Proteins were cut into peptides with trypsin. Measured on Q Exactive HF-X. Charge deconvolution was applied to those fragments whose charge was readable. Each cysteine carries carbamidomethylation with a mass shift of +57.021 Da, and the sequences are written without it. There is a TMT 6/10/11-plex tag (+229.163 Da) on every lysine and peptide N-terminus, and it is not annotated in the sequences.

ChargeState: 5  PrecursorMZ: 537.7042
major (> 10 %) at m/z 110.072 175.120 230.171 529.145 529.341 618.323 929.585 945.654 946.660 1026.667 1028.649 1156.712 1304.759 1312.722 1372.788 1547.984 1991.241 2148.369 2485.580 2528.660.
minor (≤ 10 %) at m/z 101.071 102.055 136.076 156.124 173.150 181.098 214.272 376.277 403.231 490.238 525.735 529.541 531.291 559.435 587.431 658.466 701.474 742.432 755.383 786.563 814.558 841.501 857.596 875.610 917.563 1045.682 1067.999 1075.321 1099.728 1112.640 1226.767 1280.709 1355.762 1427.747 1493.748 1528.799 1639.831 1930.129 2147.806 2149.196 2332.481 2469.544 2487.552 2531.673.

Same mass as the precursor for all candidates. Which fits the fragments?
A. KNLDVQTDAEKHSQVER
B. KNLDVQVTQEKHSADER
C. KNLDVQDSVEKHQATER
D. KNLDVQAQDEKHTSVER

A: KNLDVQTDAEKHSQVER. A count of matched b and y ions gives 17 for A, 8 for B, 8 for C and 9 for D.

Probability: 99%
Assignments:
101.071 Q immonium
102.055 E immonium
110.072 H immonium
175.120 y1
230.171 cleaved tag
403.231 y3
531.291 y4
559.435 a1
587.431 b1
618.323 y5
701.474 b2
755.383 y6
786.563 a3
814.558 b3
929.585 b4
1028.649 b5
1112.640 y7
1156.712 b6
1312.722 y9
1355.762 b8-NH3
1372.788 b8
1427.747 y10
1528.799 y11
1639.831 y12-NH3
1930.129 b11